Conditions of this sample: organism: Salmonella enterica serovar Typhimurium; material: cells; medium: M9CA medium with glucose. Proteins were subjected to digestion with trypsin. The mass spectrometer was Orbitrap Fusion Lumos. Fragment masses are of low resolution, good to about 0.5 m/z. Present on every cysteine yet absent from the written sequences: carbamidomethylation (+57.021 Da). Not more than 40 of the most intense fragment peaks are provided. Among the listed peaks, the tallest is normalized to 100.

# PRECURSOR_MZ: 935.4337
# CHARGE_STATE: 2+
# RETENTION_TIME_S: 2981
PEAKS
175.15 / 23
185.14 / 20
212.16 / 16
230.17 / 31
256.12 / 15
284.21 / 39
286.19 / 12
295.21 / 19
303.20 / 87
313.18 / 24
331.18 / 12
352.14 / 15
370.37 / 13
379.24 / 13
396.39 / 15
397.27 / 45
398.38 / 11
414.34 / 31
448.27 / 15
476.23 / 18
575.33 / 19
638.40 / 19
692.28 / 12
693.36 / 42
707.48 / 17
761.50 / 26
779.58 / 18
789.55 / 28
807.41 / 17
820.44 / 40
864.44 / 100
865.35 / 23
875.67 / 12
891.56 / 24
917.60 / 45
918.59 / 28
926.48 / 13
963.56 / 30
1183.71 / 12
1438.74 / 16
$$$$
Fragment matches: 175.15: y1 +R, 638.40: y5, 864.44: y7 +PE, 963.56: y8 +V, 1183.71: y10 +GY, 1438.74: y13 +PGT, 230.17: b2 +QT, 331.18: b3 +T, 286.19: y2-NH3, 761.50: y14-H2O²⁺, 212.16: b2-H2O, 313.18: b3-H2O, 414.34: b4-H2O, 303.20: y2 or a3, 926.48: precursor-H2O²⁺, 865.35: y7 M+1
Leading candidate: QTTTPGTGYVPEGYDQR (almost certain)
PTMs: none
Molecular formula: C80H120N22O30
Monoisotopic mass: 1868.8541 Da
Error: -0.7 ppm
Share of listed intensity explained: 47%
Cleavages seen: 8 of 16
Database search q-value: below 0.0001
Residues the ladder does not order: Q1-T2, P5-T7, G8-Y9, P11-E12, G13-Q16